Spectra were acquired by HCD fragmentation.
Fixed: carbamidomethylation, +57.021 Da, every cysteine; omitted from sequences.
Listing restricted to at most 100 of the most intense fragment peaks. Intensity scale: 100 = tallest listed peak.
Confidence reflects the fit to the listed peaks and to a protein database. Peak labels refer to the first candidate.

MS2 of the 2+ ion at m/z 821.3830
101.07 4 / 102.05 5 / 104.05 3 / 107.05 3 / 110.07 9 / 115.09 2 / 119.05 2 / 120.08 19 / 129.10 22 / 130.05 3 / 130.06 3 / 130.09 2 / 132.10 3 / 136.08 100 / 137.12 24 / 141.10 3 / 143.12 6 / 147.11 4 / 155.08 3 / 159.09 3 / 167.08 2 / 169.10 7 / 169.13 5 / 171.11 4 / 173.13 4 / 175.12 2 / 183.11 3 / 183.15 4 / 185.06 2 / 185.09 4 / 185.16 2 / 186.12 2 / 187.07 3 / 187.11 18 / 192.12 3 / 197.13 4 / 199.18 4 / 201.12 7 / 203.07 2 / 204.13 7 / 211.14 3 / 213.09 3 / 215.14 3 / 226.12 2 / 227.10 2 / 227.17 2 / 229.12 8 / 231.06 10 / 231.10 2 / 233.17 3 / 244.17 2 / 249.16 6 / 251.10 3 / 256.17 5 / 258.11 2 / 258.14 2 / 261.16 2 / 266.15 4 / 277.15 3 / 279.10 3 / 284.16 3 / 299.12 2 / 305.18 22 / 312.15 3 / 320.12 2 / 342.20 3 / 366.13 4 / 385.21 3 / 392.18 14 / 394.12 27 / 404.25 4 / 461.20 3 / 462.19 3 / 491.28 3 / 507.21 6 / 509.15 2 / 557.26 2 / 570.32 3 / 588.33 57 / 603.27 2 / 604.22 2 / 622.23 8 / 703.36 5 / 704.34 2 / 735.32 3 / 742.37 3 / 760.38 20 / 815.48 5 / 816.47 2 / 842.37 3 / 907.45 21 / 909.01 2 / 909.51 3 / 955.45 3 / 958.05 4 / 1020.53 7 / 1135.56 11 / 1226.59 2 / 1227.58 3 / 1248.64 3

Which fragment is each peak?
120.08 is imm F, 129.10 is y1-H2O, 130.09 is y1-NH3, 136.08 is imm Y, 147.11 is y1, 167.08 is PS-H2O internal, 173.13 is VT-CO internal, 183.11 is VT-H2O internal, 185.09 is PS internal, 186.12 is y2-H2O, 187.11 is y2-NH3, 201.12 is VT internal, 203.07 is a2, 204.13 is y2, 213.09 is DP internal, 229.12 is LD internal, 231.06 is b2, 233.17 is LF-CO internal, 249.16 is YL-CO internal, 251.10 is DY-CO internal, 258.14 is VTG internal, 261.16 is LF internal, 277.15 is YL internal, 279.10 is DY internal, 305.18 is y3, 320.12 is FGD internal, 342.20 is LDL internal, 366.13 is a3, 385.21 is PSVT internal, 392.18 is DYL internal, 394.12 is b3, 404.25 is y4, 491.28 is y5, 507.21 is b4, 570.32 is y6-H2O, 588.33 is y6, 604.22 is b5-H2O, 622.23 is b5, 703.36 is y7, 735.32 is b6, 742.37 is y8-H2O, 760.38 is y8, 907.45 is y9, 1020.53 is y10, 1135.56 is y11, 1248.64 is y12

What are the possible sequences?
DDYLDLFGDPSVTGK, 99%

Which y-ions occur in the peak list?
y1, y2, y3, y4, y5, y6, y7, y8, y9, y10, y11 and y12.

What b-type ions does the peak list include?
b2, b3, b4, b5 and b6.

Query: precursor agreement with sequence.
From the calculated m/z, 821.3858, an error of -3.4 ppm follows.

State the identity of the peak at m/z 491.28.
It is y5 at m/z 491.28: the last 5 residues (SVTGK), charge 1+.